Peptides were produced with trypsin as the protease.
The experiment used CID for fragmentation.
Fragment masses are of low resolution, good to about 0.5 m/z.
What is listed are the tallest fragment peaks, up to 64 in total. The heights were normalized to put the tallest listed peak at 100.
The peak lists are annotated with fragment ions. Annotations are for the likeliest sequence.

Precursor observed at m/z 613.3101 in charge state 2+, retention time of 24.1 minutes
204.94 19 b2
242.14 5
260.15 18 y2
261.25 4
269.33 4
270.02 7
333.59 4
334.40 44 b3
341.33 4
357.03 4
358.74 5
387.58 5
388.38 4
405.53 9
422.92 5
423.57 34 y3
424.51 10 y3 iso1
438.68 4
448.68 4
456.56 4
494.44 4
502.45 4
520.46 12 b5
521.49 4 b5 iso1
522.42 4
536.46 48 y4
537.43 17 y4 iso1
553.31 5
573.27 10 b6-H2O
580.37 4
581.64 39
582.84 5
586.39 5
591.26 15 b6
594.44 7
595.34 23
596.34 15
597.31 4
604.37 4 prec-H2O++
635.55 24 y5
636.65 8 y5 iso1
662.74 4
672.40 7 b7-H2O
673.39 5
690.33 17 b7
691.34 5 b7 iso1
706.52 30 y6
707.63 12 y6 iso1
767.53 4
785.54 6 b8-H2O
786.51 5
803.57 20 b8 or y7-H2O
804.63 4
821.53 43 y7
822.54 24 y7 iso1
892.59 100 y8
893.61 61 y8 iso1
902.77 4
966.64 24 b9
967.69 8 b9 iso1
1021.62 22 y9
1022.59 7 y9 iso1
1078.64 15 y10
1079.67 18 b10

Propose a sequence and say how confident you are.
M[Oxidation]GEADAVLYLK
Match probability: 99%
Also possible: none

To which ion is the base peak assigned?
That peak, m/z 892.59, is y8: the last 8 residues (ADAVLYLK), charge 1+.